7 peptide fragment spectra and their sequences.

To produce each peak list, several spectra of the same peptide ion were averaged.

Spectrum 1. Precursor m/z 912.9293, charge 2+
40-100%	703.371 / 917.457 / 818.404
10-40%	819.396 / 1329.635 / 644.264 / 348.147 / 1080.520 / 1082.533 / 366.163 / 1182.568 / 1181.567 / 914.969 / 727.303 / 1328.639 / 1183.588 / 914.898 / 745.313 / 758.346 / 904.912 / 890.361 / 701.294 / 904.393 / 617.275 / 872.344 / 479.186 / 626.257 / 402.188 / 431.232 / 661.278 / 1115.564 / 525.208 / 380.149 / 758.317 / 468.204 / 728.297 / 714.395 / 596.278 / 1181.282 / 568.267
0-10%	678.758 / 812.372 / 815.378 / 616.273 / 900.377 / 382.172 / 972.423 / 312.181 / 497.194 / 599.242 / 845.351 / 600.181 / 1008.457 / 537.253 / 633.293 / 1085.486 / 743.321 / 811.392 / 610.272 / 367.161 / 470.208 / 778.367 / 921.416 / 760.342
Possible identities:
- TTYMFTYVDPTFGGPK 0.90
Chemical formula: C86H121N17O25S; Residues the ladder does not order: T1-Y3, P10-K16
Peak assignments:
- 703.371: y7+
- 818.404: y8+
- 917.457: y9+
- 1080.520: y10+
- 1181.567: y11+
- 1328.639: y12+
- 366.163: b3+
- 497.194: b4+
- 644.264: b5+
- 745.313: b6+
- 348.147: b3-H2O+
- 479.186: b4-H2O+
- 626.257: b5-H2O+
- 727.303: b6-H2O+
- 890.361: b7-H2O+
- 616.273: a5+
- 904.393: precursor-NH3++
- 367.161: b3+ isotope
- 728.297: b6-H2O+ isotope
- 819.396: y8+ isotope
- 1182.568: y11+ isotope
- 1183.588: y11+ 2nd isotope

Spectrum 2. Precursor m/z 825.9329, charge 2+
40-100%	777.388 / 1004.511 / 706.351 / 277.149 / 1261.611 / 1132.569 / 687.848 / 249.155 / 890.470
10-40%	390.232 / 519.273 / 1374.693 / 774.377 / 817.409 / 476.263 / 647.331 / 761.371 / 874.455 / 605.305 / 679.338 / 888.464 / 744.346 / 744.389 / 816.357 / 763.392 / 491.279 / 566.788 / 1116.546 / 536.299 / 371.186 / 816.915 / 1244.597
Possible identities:
- YIIEQNLATESELK 0.99
Chemical formula: C73H119N17O26; Residues the ladder does not order: S11-K14
Peak assignments:
- 476.263: y4+
- 605.305: y5+
- 706.351: y6+
- 777.388: y7+
- 890.470: y8+
- 1004.511: y9+
- 1132.569: y10+
- 566.788: y10++
- 1261.611: y11+
- 1374.693: y12+
- 687.848: y12++
- 744.389: y13++
- 277.149: b2+
- 390.232: b3+
- 519.273: b4+
- 647.331: b5+
- 761.371: b6+
- 874.455: b7+
- 679.338: y12-NH3++
- 744.346: b6-NH3+
- 1244.597: b11-H2O+
- 249.155: a2+
- 491.279: a4+
- 816.915: precursor-H2O++
- 817.409: precursor-NH3++
- 371.186: int. IEQ

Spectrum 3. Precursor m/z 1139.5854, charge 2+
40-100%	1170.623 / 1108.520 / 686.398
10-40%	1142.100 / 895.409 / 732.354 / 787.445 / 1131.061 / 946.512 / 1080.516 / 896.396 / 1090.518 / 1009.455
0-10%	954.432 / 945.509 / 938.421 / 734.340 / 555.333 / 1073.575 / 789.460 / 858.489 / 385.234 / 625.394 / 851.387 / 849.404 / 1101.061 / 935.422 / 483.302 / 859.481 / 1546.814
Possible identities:
- VASTLMEYGGVPQSATPESLLK 0.90
Chemical formula: C100H164N24O34S; Residues the ladder does not order: V1-E7, P17-K22
Peak assignments:
- 686.398: y6+
- 787.445: y7+
- 858.489: y8+
- 945.509: y9+
- 1073.575: y10+
- 1170.623: y11+
- 1546.814: y15+
- 732.354: b7+
- 895.409: b8+
- 1009.455: b10+
- 1108.520: b11+
- 1090.518: b11-H2O+
- 1080.516: a11+
- 1131.061: precursor-NH3++
- 859.481: y8+ isotope

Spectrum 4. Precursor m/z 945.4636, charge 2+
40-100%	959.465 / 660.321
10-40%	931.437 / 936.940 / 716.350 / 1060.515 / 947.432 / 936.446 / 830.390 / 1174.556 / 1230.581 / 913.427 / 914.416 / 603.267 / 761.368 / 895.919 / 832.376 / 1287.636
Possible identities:
- VSGSGSQLNTPTTPAETSR 0.90
Chemical formula: C76H128N24O32; Residues the ladder does not order: S2-Q7, P11-T12, P14-R19
Peak assignments:
- 660.321: y6+
- 761.368: y7+
- 959.465: y9+
- 1060.515: y10+
- 1174.556: y11+
- 1287.636: y12+
- 895.919: y18++
- 603.267: b7+
- 716.350: b8+
- 830.390: b9+
- 931.437: b10+
- 1230.581: b13+
- 913.427: b10-H2O+
- 914.416: b10-NH3+
- 936.446: precursor-H2O++
- 936.940: precursor-NH3++

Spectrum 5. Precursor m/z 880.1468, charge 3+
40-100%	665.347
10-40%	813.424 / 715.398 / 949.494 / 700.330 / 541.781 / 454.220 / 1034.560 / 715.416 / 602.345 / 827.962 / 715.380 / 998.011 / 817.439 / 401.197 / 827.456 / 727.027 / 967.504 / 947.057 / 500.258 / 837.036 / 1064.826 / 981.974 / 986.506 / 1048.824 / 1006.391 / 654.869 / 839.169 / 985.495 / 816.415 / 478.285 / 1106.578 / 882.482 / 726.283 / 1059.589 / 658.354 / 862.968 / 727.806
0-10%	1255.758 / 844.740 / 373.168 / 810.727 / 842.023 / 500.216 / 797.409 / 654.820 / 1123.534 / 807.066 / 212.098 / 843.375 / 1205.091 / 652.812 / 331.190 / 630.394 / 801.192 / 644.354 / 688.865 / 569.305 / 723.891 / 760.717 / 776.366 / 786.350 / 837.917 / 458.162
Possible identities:
- TVEAVAEITAPLLPM(+15.99)EQ(+0.98)LLSAIPSK 0.90
Chemical formula: C118H200N26O39S; Residues the ladder does not order: T1-A4, P11-L18, S20-I22, P23-K25
Peak assignments:
- 331.190: y3+
- 602.345: y6+
- 715.416: y7+
- 827.456: y15++
- 862.968: y16++
- 1034.560: y19++
- 401.197: b4+
- 500.258: b5+
- 700.330: b7+
- 813.424: b8+
- 985.495: b10+
- 967.504: b10-H2O+
- 827.962: y15++ isotope
- 986.506: b10+ isotope

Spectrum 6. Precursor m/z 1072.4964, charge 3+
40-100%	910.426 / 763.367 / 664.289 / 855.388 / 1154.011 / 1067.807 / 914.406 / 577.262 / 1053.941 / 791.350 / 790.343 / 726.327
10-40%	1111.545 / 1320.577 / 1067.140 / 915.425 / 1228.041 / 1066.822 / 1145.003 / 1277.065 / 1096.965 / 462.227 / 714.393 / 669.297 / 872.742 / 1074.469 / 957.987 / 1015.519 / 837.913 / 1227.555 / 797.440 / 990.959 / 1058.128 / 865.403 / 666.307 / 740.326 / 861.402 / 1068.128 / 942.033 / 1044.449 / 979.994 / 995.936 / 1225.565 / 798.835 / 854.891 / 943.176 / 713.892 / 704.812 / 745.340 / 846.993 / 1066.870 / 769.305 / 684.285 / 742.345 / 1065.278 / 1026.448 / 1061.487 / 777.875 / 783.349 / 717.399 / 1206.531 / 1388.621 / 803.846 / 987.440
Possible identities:
- WAAGGFDRDPYELTFTYDSLFVSDWTR 0.90
Chemical formula: C150H203N35O45; Residues the ladder does not order: W1-T14, D18-S19, D24-R27
Peak assignments:
- 577.262: y4+
- 664.289: y5+
- 763.367: y6+
- 910.426: y7+
- 1225.565: y10+
- 1388.621: y11+
- 745.340: y12++
- 790.343: b14++
- 914.406: b16++
- 995.936: b17++
- 1096.965: b19++
- 1044.449: b18-H2O++
- 1145.003: b20-NH3++

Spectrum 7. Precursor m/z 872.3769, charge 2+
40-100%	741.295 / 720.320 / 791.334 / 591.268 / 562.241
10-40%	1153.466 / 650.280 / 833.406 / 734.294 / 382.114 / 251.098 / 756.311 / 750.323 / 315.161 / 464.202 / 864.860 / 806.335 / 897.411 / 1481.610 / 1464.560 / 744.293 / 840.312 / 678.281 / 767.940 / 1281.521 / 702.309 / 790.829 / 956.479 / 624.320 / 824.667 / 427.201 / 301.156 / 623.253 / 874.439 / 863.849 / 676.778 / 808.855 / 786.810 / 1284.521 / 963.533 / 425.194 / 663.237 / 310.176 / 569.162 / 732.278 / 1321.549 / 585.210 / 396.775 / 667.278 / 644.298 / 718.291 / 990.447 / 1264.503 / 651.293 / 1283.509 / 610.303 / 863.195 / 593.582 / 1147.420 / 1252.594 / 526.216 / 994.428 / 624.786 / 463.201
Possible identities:
- YVEAQC(+57.02)C(+57.02)IASHDYK 0.99
Chemical formula: C74H110N20O25S2; Residues the ladder does not order: A9-S10, Y13-K14
Peak assignments:
- 310.176: y2+
- 425.194: y3+
- 562.241: y4+
- 720.320: y6+
- 833.406: y7+
- 1153.466: y9+
- 1281.521: y10+
- 676.778: y11++
- 1481.610: y12+
- 741.295: y12++
- 790.829: y13++
- 463.201: b4+
- 591.268: b5+
- 702.309: y6-H2O+
- 1264.503: y10-NH3+
- 1464.560: y12-NH3+
- 732.278: y12-H2O++
- 863.849: precursor-NH3++

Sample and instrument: Source species: Zea mays. Fragmentation by CID.